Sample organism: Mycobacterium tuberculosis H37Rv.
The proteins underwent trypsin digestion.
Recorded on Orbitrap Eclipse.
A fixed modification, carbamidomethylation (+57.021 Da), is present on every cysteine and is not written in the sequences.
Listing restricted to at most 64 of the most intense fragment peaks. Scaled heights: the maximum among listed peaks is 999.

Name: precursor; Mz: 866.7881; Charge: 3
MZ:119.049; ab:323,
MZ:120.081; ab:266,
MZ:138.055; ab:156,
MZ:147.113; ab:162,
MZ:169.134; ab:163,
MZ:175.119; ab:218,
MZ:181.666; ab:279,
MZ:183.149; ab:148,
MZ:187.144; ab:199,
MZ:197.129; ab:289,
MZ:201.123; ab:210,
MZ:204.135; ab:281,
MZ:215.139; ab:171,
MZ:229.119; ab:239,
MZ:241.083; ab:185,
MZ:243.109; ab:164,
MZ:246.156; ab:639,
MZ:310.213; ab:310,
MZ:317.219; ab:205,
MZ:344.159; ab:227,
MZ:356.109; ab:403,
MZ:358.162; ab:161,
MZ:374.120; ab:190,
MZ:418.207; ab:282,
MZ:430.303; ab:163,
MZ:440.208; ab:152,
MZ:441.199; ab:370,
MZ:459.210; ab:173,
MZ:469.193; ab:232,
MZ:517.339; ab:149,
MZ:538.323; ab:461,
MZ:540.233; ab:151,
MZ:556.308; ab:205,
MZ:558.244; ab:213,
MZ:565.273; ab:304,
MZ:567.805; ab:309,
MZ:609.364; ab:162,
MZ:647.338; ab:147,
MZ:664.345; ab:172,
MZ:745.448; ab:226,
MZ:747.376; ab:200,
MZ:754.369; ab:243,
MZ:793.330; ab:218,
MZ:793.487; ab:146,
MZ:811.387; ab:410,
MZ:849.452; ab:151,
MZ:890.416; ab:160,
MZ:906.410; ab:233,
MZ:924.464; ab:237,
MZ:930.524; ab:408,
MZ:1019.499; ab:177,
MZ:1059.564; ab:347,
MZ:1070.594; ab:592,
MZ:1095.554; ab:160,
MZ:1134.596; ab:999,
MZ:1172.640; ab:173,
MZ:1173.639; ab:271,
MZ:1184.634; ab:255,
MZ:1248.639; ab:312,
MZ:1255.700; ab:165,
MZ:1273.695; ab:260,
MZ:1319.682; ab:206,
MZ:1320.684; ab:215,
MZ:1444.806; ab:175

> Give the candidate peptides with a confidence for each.
1. EEDLAPVILDLAANPLLM[Oxidation]VFGDAR, 0.99

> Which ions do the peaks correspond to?
imm. F: 120.081
y1+: 175.119
b2-H2O+: 241.083
y2+: 246.156
internal PVI: 310.213
y3-NH3+: 344.159
b3-H2O+: 356.109
internal EDL: 358.162
b3+: 374.120
y4+: 418.207
b4-H2O+: 469.193
internal PVILD: 538.323
b5-H2O+: 540.233
b5+: 558.244
y5+: 565.273
y10++: 567.805
y6+: 664.345
y7-CH4SO+: 747.376
b7+: 754.369
y7+: 811.387
y8+: 924.464
b10+: 1095.554
y10+: 1134.596
y11+: 1248.639
y12+: 1319.682
y12+ isotope: 1320.684
Likely co-fragmented peptide: AM[Oxidation]LQDM[Oxidation]AILTGGQVISEEVGLTLENADLSLLGK (4+, m/z 866.20): y1+ 147.113, y2+ 204.135, y3+ 317.219, y4+ 430.303, y5+ 517.339, y7+ 745.448, b7+ 793.330, b8+ 906.410, y9+ 930.524, b9+ 1019.499, y10+ 1059.564